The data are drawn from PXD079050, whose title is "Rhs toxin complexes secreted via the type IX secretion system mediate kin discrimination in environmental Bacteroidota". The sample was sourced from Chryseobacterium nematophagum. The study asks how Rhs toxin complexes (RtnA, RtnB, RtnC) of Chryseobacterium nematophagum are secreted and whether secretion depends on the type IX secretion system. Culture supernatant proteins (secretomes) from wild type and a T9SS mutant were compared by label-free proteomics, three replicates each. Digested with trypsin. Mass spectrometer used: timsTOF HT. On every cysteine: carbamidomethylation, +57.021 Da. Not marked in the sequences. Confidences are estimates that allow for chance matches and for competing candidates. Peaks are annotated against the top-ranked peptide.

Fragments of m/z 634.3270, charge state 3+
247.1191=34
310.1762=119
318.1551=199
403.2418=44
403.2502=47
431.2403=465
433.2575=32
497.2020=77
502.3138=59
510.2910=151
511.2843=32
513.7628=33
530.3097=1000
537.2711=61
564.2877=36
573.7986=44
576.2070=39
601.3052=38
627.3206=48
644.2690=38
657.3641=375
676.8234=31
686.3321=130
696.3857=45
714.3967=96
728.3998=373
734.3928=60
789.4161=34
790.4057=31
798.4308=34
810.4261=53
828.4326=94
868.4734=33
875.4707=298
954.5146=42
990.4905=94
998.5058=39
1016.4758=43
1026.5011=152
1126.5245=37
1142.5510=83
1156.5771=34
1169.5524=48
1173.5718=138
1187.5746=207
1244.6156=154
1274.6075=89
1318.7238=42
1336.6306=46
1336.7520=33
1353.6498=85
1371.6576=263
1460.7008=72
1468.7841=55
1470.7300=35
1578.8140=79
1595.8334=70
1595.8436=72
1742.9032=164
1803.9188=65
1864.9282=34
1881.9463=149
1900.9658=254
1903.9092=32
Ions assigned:
precursor	1900.9658
y14	1742.9032
y13-NH3	1578.8140
y13	1595.8334
y12++	734.3928
y11-H2O	1318.7238
y13-H2O++	789.4161
y13++	798.4308
y11	1336.7520
Proposed sequence: SAFQMEESKLFLLETK 0.90
PTMs: none
Chemical formula: C86H137N19O27S
Error: -3.2 ppm
Intensity explained: 11%
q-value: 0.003
Protein's organism: Chryseobacterium nematophagum
Observed mass: 1899.959 Da
Residues the ladder does not order: S1-A2, E6-K16